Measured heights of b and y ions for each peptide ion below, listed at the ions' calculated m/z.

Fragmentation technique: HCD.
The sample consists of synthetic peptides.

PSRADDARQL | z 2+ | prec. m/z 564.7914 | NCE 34
(997.481,1) b9
(869.422,1) b8
(788.390,12) y7
(717.353,4) y6
(713.321,6) b7
(642.284,88) b6
(602.326,18) y5
(527.257,23) b5
(516.265,4) y9++
(499.244,14) b9++
(487.299,100) y4
(472.749,4) y8++
(435.215,30) b8++
(416.262,1) y3
(412.230,2) b4
(341.193,7) b3
(321.646,1) b6++
(260.160,4) y2
(185.092,3) b2
(132.102,2) y1

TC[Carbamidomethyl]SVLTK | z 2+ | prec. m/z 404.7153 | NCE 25
(707.376,38) y6
(662.318,1) b6
(561.270,3) b5
(547.345,100) y5
(460.313,8) y4
(448.186,3) b4
(361.245,17) y3
(354.191,19) y6++
(349.118,3) b3
(262.086,28) b2
(248.160,22) y2
(147.113,45) y1

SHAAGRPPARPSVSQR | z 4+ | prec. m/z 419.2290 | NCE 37
(673.363,25) y6
(576.310,7) y5
(547.807,53) y10++
(529.626,5) y15+++
(499.281,18) y9++
(489.278,7) y4
(483.939,100) y14+++
(460.260,21) y13+++
(450.754,4) y8++
(390.210,11) y3
(365.540,6) y10+++
(339.178,2) b7++
(337.185,3) y6++
(303.178,2) y2
(296.135,6) b3
(290.651,3) b6++
(225.098,45) b2
(175.119,29) y1

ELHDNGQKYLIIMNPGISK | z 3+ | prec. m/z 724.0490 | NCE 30
(1248.702,11) y11
(1198.585,8) b10
(1085.639,31) y10
(972.555,66) y9
(964.507,4) y17++
(922.438,15) b8
(895.977,13) y16++
(859.471,96) y8
(835.422,4) b14++
(794.343,35) b7
(746.387,72) y7
(666.284,9) b6
(656.338,20) b11++
(615.346,42) y6
(609.263,7) b5
(599.796,34) b10++
(543.254,38) b9++
(501.303,100) y5
(495.220,6) b4
(461.723,8) b8++
(404.250,4) y4
(380.193,25) b3
(251.155,3) y5++
(243.134,8) b2
(234.145,30) y2
(147.113,10) y1

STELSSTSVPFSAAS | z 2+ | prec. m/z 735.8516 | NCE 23
(1294.616,1) b13
(1223.579,1) b12
(1153.573,1) y12
(1040.490,3) y11
(953.457,4) y10
(892.426,10) b9
(866.425,3) y9
(793.357,3) b8
(765.378,3) y8
(706.325,3) b7
(678.346,8) y7
(605.278,3) b6
(579.277,100) y6
(518.246,7) b5
(482.225,3) y5
(431.214,8) b4
(335.156,3) y4
(318.130,8) b3
(248.124,1) y3
(189.087,2) b2
(177.087,6) y2
(106.050,1) y1

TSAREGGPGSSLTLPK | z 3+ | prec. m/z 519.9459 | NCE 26
(987.449,4) b11
(900.417,3) b10
(899.520,6) y9
(813.385,11) b9
(802.467,38) y8
(745.445,22) y7
(728.891,61) y15++
(685.375,100) y14++
(659.311,71) b7
(658.413,27) y6
(649.857,8) y13++
(602.289,7) b6
(601.294,5) b13++
(571.381,18) y5
(545.268,1) b5
(494.228,3) b11++
(478.774,5) y10++
(458.297,18) y4
(450.712,3) b10++
(450.263,45) y9++
(416.225,3) b4
(407.196,8) b9++
(378.685,3) b8++
(373.226,3) y7++
(357.250,7) y3
(330.159,3) b7++
(329.710,1) y6++
(286.194,1) y5++
(260.124,1) b3
(244.166,44) y2
(189.087,20) b2
(147.113,5) y1

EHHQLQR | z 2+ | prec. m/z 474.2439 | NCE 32
(681.379,100) y5
(544.320,49) y4
(416.262,23) y3
(409.723,21) y6++
(404.168,6) b3
(341.193,42) y5++
(303.178,7) y2
(267.109,37) b2
(175.119,16) y1

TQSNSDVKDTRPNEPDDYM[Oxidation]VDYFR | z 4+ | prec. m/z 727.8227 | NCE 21
(1105.469,11) b19++
(1031.951,40) b18++
(950.419,58) b17++
(893.726,100) y22+++
(892.906,7) b16++
(846.381,23) y6
(808.680,8) b21+++
(786.866,9) b14++
(770.338,9) b20+++
(759.348,33) y18+++
(737.315,61) b19+++
(732.316,6) b7
(722.345,36) b13++
(699.346,72) y5
(688.303,15) b18+++
(668.779,6) y10++
(633.949,20) b17+++
(633.247,8) b6
(600.278,57) y4
(562.740,5) y8++
(505.226,19) y7++
(485.251,14) y3
(423.694,16) y6++
(350.177,11) y5++
(322.187,6) y2
(230.114,36) b2

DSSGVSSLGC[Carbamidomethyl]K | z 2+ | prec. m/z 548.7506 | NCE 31
(894.435,29) y9
(807.403,40) y8
(750.381,19) y7
(651.313,100) y6
(564.281,18) y5
(533.220,1) b6
(477.249,9) y4
(447.721,2) y9++
(446.188,7) b5
(375.694,1) y7++
(364.165,18) y3
(347.120,11) b4
(307.143,8) y2
(290.098,1) b3
(203.066,13) b2
(147.113,5) y1

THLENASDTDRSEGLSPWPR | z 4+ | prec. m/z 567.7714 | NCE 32
(868.380,3) b8
(857.387,7) b16++
(813.871,20) b15++
(812.441,3) y7
(801.879,30) y14++
(758.363,55) y13++
(757.329,59) b14++
(753.353,3) b7
(728.819,6) b13++
(700.849,28) y12++
(666.321,23) b6
(650.326,9) y11++
(642.336,33) y5
(620.781,2) b11++
(595.283,24) b5
(592.812,6) y10++
(571.927,2) b16+++
(555.304,100) y4
(481.241,10) b4
(458.251,25) y3
(377.180,3) b7++
(352.198,19) b3
(333.664,4) b6++
(321.672,14) y5++
(298.145,3) b5++
(278.156,57) y4++
(272.172,30) y2
(239.114,43) b2
(175.119,8) y1

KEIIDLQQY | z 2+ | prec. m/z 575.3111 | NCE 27
(968.541,39) b8
(840.483,100) b7
(779.393,4) y6
(712.424,76) b6
(666.309,4) y5
(599.340,72) b5
(551.282,3) y4
(484.774,15) b8++
(484.313,59) b4
(438.198,9) y3
(420.745,18) b7++
(371.229,32) b3
(356.716,11) b6++
(310.140,52) y2
(300.174,1) b5++
(258.145,10) b2
(182.081,62) y1